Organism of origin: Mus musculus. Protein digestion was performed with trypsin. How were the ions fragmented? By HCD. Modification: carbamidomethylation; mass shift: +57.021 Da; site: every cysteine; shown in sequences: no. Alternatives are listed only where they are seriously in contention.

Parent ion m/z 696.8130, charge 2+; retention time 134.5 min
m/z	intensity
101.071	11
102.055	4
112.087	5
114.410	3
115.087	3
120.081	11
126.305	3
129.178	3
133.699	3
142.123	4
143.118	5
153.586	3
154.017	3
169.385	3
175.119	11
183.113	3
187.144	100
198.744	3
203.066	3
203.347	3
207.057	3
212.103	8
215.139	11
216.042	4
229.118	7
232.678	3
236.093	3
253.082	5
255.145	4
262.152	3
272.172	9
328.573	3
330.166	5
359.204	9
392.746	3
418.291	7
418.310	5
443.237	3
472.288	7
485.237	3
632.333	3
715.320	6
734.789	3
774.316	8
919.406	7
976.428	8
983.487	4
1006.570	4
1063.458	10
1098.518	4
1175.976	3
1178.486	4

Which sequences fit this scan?
1. TLDSGGFY(ph)ISPR (99%)

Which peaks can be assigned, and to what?
- a2, 187.144
- imm(F), 120.081
- b2, 215.139
- y1, 175.119
- y9, 1063.458
- y2, 272.172
- y3, 359.204
- y8, 976.428
- internal-LD, 229.118
- y7, 919.406
- y4, 472.288
- y5, 715.320
- imm(R-NH3), 112.087
- b3, 330.166
- y2-NH3, 255.145
- y10, 1178.486
- imm(Y(ph)), 216.042
- internal-DS, 203.066

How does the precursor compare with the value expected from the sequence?
The error is -0.6 ppm relative to the theoretical m/z of 696.8134.